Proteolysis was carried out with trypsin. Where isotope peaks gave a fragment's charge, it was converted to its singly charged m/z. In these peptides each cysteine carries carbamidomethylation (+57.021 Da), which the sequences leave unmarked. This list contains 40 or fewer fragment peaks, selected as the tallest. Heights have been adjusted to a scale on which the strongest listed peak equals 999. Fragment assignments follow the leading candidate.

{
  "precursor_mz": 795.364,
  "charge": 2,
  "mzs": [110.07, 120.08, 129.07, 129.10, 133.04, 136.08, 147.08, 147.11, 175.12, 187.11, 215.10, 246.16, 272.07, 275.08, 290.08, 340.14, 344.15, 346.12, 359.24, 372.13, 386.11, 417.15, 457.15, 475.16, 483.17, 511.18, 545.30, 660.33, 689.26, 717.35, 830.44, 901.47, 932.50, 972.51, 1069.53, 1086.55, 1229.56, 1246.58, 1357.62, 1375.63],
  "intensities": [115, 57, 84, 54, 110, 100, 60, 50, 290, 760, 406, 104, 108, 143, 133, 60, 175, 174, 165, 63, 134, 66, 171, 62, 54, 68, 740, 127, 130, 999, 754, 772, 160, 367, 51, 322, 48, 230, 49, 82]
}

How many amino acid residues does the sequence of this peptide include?
15 amino acid residues.

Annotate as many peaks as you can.
175.12: y1
246.16: y2
359.24: y3
545.30: y5
660.33: y6
717.35: y7
830.44: y8
901.47: y9
972.51: y10
1086.55: y11
1246.58: y12
1375.63: y13
215.10: b2
344.15: b3
689.26: b6
1069.53: y11-NH3
1229.56: y12-NH3
1357.62: y13-H2O
187.11: a2
272.07: EC-H2O internal
275.08: CN internal
290.08: EC internal
346.12: CNA internal
417.15: CNAA internal
475.16: ECNA internal
133.04: immonium C(cam)

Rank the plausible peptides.
DVECNAALGDGELAR [confident, 99%]

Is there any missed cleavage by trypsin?
No site was missed.

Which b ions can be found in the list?
b2, b3 and b6.

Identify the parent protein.
Uncharacterized protein LOC118280922 isoform X4 (LOC118280922, A0A9R0F1B4, Spodoptera frugiperda), residues 702 to 716.